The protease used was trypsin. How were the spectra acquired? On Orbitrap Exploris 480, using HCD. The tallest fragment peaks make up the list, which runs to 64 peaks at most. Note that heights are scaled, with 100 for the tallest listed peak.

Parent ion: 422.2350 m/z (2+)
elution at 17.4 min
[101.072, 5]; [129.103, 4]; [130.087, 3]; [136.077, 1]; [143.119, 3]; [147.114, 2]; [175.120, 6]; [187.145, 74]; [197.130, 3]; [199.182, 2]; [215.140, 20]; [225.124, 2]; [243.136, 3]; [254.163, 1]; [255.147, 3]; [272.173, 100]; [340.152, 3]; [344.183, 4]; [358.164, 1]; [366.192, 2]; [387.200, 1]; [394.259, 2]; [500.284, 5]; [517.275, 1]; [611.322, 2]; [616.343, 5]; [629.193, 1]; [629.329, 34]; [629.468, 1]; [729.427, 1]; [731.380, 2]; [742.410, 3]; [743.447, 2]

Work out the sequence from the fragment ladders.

Neutral mass 842.455 Da (precursor m/z 422.2350, 2+).

Start at 19.018 (water plus a proton) and follow the y series from the C-terminus:
y1 175.120: +156.102 = R
y2 272.173: +97.053 = P
y3 387.200: +115.027 = D
y4 500.284: +113.084 = L/I
y5 629.329: +129.045 = E
y6 742.410: +113.081 = L/I
Going from the last y ion to the whole peptide (MH+): 101.05 = T

Series: b; read from: N-terminus; start: a proton (1.007):
b2 215.140: +214.133 = possibly L/I + T
b3 344.183: +129.043 = E

The spectrum matches TLELDPR, whose calculated mass is 842.450 Da. Caveat: nothing in these steps tells L from I.

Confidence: firm
Peak labels:
m/z 175.120: y1
m/z 187.145: a2
m/z 197.130: b2-H2O
m/z 215.140: b2
m/z 225.124: internal LE-H2O
m/z 243.136: internal LE
m/z 254.163: y2-H2O
m/z 255.147: y2-NH3
m/z 272.173: y2
m/z 340.152: internal ELD-H2O
m/z 344.183: b3
m/z 358.164: internal ELD
m/z 387.200: y3
m/z 500.284: y4
m/z 611.322: y5-H2O
m/z 629.329: y5
m/z 742.410: y6